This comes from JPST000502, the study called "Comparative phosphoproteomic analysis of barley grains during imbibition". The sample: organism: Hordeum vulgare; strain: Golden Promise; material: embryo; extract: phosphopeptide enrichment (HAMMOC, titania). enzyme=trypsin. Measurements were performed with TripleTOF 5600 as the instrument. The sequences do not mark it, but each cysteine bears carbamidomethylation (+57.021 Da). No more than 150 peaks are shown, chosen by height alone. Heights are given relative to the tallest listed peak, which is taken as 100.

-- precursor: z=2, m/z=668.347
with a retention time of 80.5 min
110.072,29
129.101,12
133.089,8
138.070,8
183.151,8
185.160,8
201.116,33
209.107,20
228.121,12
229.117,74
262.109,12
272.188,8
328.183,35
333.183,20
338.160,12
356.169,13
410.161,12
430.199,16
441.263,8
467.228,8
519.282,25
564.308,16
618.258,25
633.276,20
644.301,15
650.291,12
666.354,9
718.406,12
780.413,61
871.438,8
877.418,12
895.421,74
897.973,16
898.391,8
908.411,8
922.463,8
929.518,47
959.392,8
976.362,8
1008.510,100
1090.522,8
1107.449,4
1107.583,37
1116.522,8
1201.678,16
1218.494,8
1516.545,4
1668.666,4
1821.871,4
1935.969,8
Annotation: y(3) (333.183) | y(5) (519.282) | y(6) (666.354) | y(7) (780.413) | y(8) (895.421) | y(9) (1008.510) | y(10) (1107.583) | b(2) (229.117) | b(3) (328.183) | b(4) (441.263) | b(10) (1090.522) | y(8)-H2O (877.418)
Suggested sequence: DIVLDNFSVSAR (confidence 99%)
Modified residues: none
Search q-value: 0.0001
Measured neutral mass: 1334.679 Da
Stretches of unproven order: D1-I2, S8-V9, A11-R12